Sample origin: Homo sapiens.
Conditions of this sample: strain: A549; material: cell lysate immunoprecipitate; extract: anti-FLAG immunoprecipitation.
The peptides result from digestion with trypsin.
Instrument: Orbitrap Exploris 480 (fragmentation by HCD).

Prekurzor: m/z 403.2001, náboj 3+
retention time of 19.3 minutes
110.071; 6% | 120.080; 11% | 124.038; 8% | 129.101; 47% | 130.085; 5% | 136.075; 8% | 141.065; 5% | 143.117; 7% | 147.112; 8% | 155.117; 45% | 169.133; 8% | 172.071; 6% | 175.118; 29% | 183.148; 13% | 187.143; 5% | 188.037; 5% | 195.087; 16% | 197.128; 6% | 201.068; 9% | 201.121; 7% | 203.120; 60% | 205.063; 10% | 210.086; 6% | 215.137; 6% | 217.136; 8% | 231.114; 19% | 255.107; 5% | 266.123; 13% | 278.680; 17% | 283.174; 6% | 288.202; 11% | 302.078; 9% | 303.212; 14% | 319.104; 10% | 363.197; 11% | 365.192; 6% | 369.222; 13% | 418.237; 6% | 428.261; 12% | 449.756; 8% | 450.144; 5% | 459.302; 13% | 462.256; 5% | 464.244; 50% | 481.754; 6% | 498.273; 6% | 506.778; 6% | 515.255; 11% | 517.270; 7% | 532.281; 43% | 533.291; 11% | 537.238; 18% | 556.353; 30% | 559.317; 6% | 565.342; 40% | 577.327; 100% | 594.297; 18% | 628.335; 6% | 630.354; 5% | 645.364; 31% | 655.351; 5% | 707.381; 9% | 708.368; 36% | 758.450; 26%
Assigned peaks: 129.101: y1-18, 130.085: y1-17, 147.112: y1, 255.107: b3-64, 302.078: b3-17, 303.212: y2, 319.104: b3, 418.237: y3, 450.144: b4, 515.255: y4-17, 532.281: y4, 628.335: y5-17, 645.364: y5, 758.450: y6
Interpretation: M(ox)NGMLLNDRK
Confidence: 55%
Close rivals: MNGM(ox)LLNDRK, 45%
The peaks do not settle the modification site.
Precursor neutral mass: 1206.578 Da